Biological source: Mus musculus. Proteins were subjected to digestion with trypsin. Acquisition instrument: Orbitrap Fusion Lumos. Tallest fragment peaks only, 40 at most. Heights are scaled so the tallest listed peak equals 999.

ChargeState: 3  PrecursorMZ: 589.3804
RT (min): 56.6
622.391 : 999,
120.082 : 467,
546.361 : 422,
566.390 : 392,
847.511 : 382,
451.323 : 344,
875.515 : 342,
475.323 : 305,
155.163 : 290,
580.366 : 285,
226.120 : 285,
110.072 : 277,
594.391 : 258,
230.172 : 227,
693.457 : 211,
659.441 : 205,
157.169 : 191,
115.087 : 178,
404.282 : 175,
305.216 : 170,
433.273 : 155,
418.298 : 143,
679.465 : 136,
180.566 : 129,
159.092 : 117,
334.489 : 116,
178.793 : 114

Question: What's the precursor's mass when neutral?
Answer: With 1.00728 as the proton mass, (m/z − 1.00728) × 3 = 1765.119 Da.

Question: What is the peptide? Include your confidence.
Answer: {"(+304.21)-LGFPQILLEK(+304.21)": 0.90}

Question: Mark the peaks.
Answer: immonium F = 120.082 | int. PQ = 226.120 | cleaved tag = 305.216 | b1 = 418.298 | y1 = 451.323 | b2 = 475.323 | y2 = 580.366 | a3 = 594.391 | b3 = 622.391 | y3 = 693.457 | b5 = 847.511